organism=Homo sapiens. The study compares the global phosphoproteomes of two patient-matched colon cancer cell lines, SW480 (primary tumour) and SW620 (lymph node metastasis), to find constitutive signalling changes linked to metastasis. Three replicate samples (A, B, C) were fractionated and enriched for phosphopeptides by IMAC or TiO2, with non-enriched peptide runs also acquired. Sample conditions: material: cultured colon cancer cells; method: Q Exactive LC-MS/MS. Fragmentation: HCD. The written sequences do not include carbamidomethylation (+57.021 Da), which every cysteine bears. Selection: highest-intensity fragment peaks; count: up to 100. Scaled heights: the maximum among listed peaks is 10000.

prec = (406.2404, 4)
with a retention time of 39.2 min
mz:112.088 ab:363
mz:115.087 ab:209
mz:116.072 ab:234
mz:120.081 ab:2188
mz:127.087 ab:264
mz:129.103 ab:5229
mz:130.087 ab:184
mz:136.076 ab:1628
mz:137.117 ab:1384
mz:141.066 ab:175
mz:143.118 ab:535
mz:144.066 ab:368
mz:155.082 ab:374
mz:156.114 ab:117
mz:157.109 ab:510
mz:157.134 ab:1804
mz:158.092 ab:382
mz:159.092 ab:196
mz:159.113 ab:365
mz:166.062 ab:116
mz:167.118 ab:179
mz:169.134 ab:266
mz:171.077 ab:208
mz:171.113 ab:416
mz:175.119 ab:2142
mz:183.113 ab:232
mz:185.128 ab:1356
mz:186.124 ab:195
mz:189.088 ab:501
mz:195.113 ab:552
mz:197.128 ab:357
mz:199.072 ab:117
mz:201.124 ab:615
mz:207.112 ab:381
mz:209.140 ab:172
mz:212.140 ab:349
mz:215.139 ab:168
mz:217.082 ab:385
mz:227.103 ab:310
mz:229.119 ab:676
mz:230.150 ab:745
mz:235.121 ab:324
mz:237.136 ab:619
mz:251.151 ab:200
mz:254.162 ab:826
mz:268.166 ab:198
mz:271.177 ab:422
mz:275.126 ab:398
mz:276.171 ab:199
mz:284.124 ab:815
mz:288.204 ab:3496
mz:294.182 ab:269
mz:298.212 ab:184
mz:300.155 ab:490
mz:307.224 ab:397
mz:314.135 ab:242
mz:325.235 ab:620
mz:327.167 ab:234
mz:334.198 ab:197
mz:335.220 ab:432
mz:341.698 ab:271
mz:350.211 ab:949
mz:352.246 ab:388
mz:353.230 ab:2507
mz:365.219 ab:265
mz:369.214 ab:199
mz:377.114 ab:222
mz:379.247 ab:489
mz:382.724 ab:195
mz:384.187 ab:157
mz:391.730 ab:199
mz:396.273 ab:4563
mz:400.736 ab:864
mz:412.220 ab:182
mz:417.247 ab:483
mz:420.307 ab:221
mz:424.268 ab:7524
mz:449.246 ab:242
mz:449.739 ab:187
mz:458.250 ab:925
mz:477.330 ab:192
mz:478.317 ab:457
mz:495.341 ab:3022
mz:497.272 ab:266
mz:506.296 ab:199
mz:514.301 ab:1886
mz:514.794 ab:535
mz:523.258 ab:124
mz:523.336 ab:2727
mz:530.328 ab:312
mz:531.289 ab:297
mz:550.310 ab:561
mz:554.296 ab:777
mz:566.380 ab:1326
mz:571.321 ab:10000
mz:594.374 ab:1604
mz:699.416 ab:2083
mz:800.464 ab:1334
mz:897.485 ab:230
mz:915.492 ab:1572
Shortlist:
* RPVAVALDTKGPEIR: almost certain
Precursor error: +0.8 ppm
Matched intensity: 77%
Bond coverage: 13 of 14
From protein: Pyruvate kinase PKM (PKM, P14618)
Residues: 106-120
Protein's organism: Homo sapiens
Precursor neutral mass: 1620.932 Da
Order taken from the database: R1-P2
What each peak is: 175.119: y1, 288.204: y2, 417.247: y3, 514.301: y4, 571.321: y5, 699.416: y6, 350.211: y6^2, 800.464: y7, 400.736: y7^2, 915.492: y8, 458.250: y8^2, 514.794: y9^2, 550.310: y10^2, 254.162: b2, 353.230: b3, 424.268: b4, 523.336: b5, 594.374: b6, 157.109: y1-H2O, 158.092: y1-NH3, 271.177: y2-NH3, 497.272: y4-NH3, 554.296: y5-NH3, 341.698: y6-NH3^2, 391.730: y7-H2O^2, 897.485: y8-H2O, 449.246: y8-H2O^2, 449.739: y8-NH3^2, 237.136: b2-NH3, 335.220: b3-H2O, 325.235: a3, 396.273: a4, 495.341: a5, 566.380: a6, 127.087: int(GP-CO), 143.118: int(VA-CO), 155.082: int(GP), 157.134: int(AL-CO), 169.134: int(PV-CO), 171.113: int(VA), 185.128: int(AL), 186.124: int(KG), 189.088: int(DT-CO), 197.128: int(PV), 199.072: int(DT-H2O), 201.124: int(LD-CO), 212.140: int(TK-H2O), 217.082: int(DT), 227.103: int(PE), 229.119: int(LD), 230.150: int(TK), 268.166: int(PVA), 284.124: int(GPE), 300.155: int(ALD), 412.220: int(KGPE), 112.088: imm R-NH3